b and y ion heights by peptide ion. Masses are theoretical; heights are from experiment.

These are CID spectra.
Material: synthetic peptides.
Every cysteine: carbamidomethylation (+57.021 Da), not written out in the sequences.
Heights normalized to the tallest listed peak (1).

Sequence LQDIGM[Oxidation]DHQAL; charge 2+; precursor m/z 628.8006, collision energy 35
peak 1125.499 0.020 b10
peak 1054.462 0.030 b9
peak 1015.451 1.000 y9
peak 926.404 0.040 b8
peak 900.424 0.340 y8
peak 789.345 0.070 b7
peak 787.340 0.720 y7
peak 730.319 0.070 y6
peak 674.318 0.050 b6
peak 583.283 0.130 y5
peak 572.259 0.250 y10 2+
peak 563.253 0.700 b10 2+
peak 527.282 0.190 b5
peak 508.229 0.020 y9 2+
peak 470.261 0.170 b4
peak 468.257 0.090 y4
peak 357.177 0.490 b3
peak 331.198 0.020 y3
peak 242.150 0.320 b2

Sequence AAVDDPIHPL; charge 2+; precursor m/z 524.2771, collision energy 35
peak 916.452 0.040 b9
peak 905.473 0.440 y8
peak 819.400 0.410 b8
peak 806.404 1.000 y7
peak 691.377 0.470 y6
peak 682.341 0.190 b7
peak 576.350 0.620 y5
peak 569.257 0.010 b6
peak 488.759 0.090 y9 2+
peak 479.298 0.040 y4
peak 472.204 0.430 b5
peak 458.730 0.270 b9 2+
peak 453.240 1.000 y8 2+
peak 410.203 0.100 b8 2+
peak 403.706 0.040 y7 2+
peak 366.214 0.180 y3
peak 357.177 0.160 b4
peak 242.150 0.200 b3
peak 229.155 0.370 y2

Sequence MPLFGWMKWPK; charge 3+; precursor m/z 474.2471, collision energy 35
peak 645.347 1.000 y10 2+
peak 596.820 0.150 y9 2+
peak 540.278 0.040 y8 2+
peak 438.233 0.010 y6 2+
peak 430.245 0.230 y3